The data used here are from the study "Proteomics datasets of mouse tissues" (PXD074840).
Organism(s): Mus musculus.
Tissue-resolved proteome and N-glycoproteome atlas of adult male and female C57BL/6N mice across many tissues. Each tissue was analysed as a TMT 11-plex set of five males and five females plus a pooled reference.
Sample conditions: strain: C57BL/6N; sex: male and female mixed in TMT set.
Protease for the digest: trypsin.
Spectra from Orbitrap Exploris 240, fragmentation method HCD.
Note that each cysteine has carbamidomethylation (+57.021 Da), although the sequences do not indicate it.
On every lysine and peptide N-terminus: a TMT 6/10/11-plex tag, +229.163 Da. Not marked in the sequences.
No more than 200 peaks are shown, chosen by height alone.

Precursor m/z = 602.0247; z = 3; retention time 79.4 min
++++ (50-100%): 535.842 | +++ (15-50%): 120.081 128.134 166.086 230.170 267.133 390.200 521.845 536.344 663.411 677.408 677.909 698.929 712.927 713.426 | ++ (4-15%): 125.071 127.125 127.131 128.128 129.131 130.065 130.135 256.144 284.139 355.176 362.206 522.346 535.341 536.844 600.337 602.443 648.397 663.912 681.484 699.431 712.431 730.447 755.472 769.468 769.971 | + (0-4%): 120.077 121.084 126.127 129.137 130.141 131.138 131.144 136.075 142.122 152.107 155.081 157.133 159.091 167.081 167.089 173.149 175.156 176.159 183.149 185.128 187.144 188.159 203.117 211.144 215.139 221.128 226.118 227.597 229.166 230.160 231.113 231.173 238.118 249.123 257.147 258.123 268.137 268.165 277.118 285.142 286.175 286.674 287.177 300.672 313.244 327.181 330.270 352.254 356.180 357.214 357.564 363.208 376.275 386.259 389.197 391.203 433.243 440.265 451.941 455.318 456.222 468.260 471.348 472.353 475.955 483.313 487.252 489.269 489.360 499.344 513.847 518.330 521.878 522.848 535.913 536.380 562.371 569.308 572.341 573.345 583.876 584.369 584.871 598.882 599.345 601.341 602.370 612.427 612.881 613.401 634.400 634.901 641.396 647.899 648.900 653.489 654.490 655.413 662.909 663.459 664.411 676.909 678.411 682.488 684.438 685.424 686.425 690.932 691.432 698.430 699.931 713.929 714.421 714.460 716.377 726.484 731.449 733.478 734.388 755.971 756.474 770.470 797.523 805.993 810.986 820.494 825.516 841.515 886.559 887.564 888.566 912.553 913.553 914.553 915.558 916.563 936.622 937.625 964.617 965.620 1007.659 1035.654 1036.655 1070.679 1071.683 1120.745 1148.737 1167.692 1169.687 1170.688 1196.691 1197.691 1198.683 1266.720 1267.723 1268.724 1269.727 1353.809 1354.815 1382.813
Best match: CPLLKPWALTF
Confidence in the match: secure, 99%
Modifications: only the fixed ones | Calculated mass: 1803.0523 Da | Precursor error: -0.0 ppm | Explained intensity: 73% | Observed mass: 1803.052 Da | Specificity: one end was not made by the enzyme | Residues whose order the peaks leave open: L4-K5
Labelled peaks:
- 120.081: Imm-F
- 121.084: Imm-F iso1
- 126.127: reporter ion
- 127.125: reporter ion
- 127.131: reporter ion
- 128.128: reporter ion
- 128.134: reporter ion
- 129.131: reporter ion
- 129.137: reporter ion
- 130.135: reporter ion
- 130.141: reporter ion
- 131.138: reporter ion
- 131.144: reporter ion
- 157.133: internal-AL-CO
- 159.091: Imm-W
- 166.086: y1
- 167.089: y1 iso1
- 183.149: internal-PL-CO
- 185.128: internal-AL
- 187.144: internal-LT-CO
- 211.144: internal-PL
- 215.139: internal-LT
- 230.170: tag ion
- 231.173: tag ion iso1
- 249.123: y2-H2O
- 256.144: internal-PW-CO
- 257.147: internal-PW-CO iso1
- 258.123: internal-WA
- 267.133: y2
- 268.137: y2 iso1
- 268.165: internal-ALT-H2O
- 284.139: internal-PW
- 285.142: internal-PW iso1
- 286.175: internal-ALT
- 355.176: internal-PWA
- 356.180: internal-PWA iso1
- 362.206: a1
- 363.208: a1 iso1
- 390.200: b1
- 391.203: b1 iso1
- 433.243: y4-H2O
- 455.318: internal-KP
- 468.260: internal-PWAL
- 471.348: internal-LK
- 472.353: internal-LK iso1
- 487.252: b2
- 535.842: b5++
- 536.344: b5++ iso1
- 536.844: b5++ iso2
- 569.308: internal-PWALT
- 572.341: a3
- 573.345: a3 iso1
- 584.369: b6++
- 584.871: b6++ iso1
- 600.337: b3
- 601.341: b3 iso1
- 641.396: internal-KPW
- 677.408: b7++
- 677.909: b7++ iso1
- 678.411: b7++ iso2
- 681.484: internal-PLLK
- 682.488: internal-PLLK iso1
- 698.929: y10-H2O++
- 699.431: y10-H2O++ iso1
- 699.931: y10-H2O++ iso2
- 712.431: internal-KPWA
- 712.927: b8++
- 713.426: b8++ iso1
- 713.929: b8++ iso2
- 716.377: y6-H2O
- 734.388: y6
- 769.468: b9++
- 769.971: b9++ iso1
- 770.470: b9++ iso2
- 810.986: b10-H2O++
- 964.617: internal-PLLKPW
- 965.620: internal-PLLKPW iso1
- 1070.679: b5
- 1071.683: b5 iso1
- 1353.809: b7
- 1354.815: b7 iso1